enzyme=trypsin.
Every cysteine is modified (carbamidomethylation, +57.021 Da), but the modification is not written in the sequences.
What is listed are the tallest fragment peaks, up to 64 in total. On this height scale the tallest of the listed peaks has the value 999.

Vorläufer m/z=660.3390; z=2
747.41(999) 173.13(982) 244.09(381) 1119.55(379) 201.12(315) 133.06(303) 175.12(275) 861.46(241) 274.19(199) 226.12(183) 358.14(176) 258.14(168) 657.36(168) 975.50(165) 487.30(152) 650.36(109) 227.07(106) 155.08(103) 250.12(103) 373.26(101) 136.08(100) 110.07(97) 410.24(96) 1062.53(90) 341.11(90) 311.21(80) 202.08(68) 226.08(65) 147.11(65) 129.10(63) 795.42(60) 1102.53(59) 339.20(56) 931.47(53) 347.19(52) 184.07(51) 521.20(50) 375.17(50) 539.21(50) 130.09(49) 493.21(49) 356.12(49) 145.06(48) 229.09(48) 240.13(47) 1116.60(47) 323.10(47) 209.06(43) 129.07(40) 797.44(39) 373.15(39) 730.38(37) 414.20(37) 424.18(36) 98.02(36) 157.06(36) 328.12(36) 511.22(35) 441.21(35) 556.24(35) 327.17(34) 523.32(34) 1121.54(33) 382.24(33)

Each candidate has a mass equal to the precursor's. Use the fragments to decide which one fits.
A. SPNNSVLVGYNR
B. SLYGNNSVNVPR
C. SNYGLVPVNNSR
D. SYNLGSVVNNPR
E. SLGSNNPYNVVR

E

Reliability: 99%
Peak labels: 175.12 -> y1 | 274.19 -> y2 | 373.26 -> y3 | 487.30 -> y4 | 650.36 -> y5 | 747.41 -> y6 | 861.46 -> y7 | 975.50 -> y8 | 1062.53 -> y9 | 1119.55 -> y10 | 201.12 -> b2 | 258.14 -> b3 | 730.38 -> y6-17 | 1102.53 -> y10-17 | 240.13 -> b3-18 | 327.17 -> b4-18 | 441.21 -> b5-18 | 556.24 -> b6-17 | 173.13 -> a2 | 145.06 -> internal GS | 184.07 -> internal SN-18 | 202.08 -> internal SN | 229.09 -> internal NN | 373.15 -> internal GSNN | 375.17 -> internal NPY | 136.08 -> immonium Y